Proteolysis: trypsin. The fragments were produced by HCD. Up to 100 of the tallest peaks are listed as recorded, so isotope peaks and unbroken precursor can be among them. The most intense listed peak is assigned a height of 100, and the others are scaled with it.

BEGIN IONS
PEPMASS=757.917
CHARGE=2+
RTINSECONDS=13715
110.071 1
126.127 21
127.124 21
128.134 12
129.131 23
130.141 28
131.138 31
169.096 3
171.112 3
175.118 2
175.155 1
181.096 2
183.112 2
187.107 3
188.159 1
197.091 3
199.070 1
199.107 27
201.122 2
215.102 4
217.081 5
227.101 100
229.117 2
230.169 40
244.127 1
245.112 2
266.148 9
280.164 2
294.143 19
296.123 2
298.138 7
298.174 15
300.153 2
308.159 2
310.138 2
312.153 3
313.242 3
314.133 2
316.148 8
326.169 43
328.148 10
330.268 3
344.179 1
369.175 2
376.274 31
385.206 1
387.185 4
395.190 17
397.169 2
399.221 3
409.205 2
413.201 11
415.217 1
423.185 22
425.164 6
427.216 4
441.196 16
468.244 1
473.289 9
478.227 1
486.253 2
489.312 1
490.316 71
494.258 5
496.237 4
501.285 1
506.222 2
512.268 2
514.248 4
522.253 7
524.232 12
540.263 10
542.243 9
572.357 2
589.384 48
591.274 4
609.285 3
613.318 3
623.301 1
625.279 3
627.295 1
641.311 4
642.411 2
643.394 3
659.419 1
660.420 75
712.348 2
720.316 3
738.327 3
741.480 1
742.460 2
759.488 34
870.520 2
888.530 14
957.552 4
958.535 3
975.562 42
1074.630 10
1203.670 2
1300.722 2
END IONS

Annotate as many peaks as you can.
ion	m/z
reporter ion	126.127
reporter ion	127.124
reporter ion	128.134
reporter ion	129.131
reporter ion	130.141
reporter ion	131.138
VA internal	171.112
TP-H2O internal	181.096
a2+	187.107
b2-H2O+	197.091
SE-H2O internal	199.070
TP internal	199.107
EV-CO internal	201.122
b2+	215.102
SE internal	217.081
PE internal	227.101
EV internal	229.117
cleaved tag	230.169
b3-H2O+	294.143
EVS-H2O internal	298.138
EVA internal	300.153
PEV-H2O internal	308.159
TPE-H2O internal	310.138
b3+	312.153
EVS internal	316.148
PEV internal	326.169
TPE internal	328.148
y1+	376.274
SEVA internal	387.185
EVAV internal	399.221
a4+	413.201
VSEV internal	415.217
b4-H2O+	423.185
TPEV internal	427.216
b4+	441.196
y2-NH3+	473.289
y2+	490.316
a5+	512.268
b5-H2O+	522.253
b5+	540.263
PEVSE internal	542.243
y3-NH3+	572.357
y3+	589.384
b6-H2O+	609.285
b6+	627.295
PEVSEV internal	641.311
y4-H2O+	642.411
y4-NH3+	643.394
y4+	660.420
b7-H2O+	738.327
y5-NH3+	742.460
y6-H2O+	870.520
y6+	888.530
y7-H2O+	957.552
y7-NH3+	958.535
y7+	975.562
y8+	1074.630
y9+	1203.670
y10+	1300.722

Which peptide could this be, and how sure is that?
#1 [Acetyl]-ATPEVSEVAVNK[TMT6plex] (confidence 0.99)

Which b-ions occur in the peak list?
b2, b3, b4, b5 and b6.

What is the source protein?
S-formylglutathione hydrolase (CHLRE_03g158800v5, A0A2K3DW83), residues 2 to 13.